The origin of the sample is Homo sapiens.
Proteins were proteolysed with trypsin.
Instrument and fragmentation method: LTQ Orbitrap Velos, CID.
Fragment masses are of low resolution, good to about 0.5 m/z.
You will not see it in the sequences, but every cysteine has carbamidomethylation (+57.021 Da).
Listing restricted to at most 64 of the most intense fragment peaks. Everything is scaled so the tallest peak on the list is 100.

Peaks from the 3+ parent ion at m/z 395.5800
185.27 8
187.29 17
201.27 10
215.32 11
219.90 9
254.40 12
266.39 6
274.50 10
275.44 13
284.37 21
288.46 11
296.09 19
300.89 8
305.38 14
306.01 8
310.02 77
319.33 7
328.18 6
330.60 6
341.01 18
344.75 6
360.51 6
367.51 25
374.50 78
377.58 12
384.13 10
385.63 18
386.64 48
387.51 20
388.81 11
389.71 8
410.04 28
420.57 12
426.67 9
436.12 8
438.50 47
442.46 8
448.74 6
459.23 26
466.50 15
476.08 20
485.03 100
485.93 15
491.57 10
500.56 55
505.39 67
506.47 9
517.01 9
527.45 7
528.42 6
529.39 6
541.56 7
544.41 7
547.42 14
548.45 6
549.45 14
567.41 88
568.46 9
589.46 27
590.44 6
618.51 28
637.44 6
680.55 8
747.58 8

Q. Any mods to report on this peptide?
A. Yes, it bears a heavy SILAC label on K1 and a heavy SILAC label on K10.

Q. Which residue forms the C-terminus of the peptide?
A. K (lysine).

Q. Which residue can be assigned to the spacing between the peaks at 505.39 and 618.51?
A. With a residue mass of 113.08, leucine or isoleucine (L/I) matches the gap of 113.12.

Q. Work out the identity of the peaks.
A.
y2 +TK(+6.02) 254.40
y3 +L 367.51
y4 +A 438.50
y4^2+ 219.90
y5 +E 567.41
y5^2+ 284.37
y6 +L 680.55
y6^2+ 341.01
b4 505.39
b5 +L 618.51
b5^2+ 310.02
b6 +E 747.58
b6^2+ 374.50
b7^2+ +A 410.04
b8^2+ +L 466.50
b5-H2O^2+ 300.89
b9^2+ or y9-H2O^2+ 517.01
b4 M+1 506.47
y5 M+1 568.46

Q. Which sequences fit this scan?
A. {"K(+6.02)QELLEALTK(+6.02)": "highly likely, 95%"}